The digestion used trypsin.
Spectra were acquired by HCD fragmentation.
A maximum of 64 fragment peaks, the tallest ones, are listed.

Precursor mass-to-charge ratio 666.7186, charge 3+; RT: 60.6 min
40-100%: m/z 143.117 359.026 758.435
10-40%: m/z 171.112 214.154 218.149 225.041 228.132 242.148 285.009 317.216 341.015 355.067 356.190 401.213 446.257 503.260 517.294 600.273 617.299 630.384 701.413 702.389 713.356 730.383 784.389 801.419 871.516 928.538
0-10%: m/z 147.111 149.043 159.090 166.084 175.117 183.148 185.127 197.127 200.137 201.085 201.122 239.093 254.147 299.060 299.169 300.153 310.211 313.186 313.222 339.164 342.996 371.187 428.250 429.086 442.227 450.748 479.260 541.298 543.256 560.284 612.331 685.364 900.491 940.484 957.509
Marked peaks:
  147.111 y1
  218.149 y2
  317.216 y3
  446.257 y4
  517.294 y5
  630.384 y6
  701.413 y7
  758.435 y8
  871.516 y9
  928.538 y10
  171.112 b1
  242.148 b2
  356.190 b3
  503.260 b4
  560.284 b5
  617.299 b6
  730.383 b7
  801.419 b8
  900.491 b9
  957.509 b10
  200.137 y2-H2O
  201.122 y2-NH3
  428.250 y4-H2O
  339.164 b3-NH3
  543.256 b5-NH3
  600.273 b6-NH3
  713.356 b7-NH3
  784.389 b8-NH3
  940.484 b10-NH3
  143.117 a1
  214.154 a2
  702.389 a7
  185.127 int(LA)
  201.085 int(AE)
  228.132 int(GGL)
  299.169 int(GGLA)
  300.153 int(AEV)
  313.186 int(GALA)
  371.187 int(AEVA)
Likeliest peptide: (cam)-LANFGGLAVGLGIGALAEVAK, probability 80%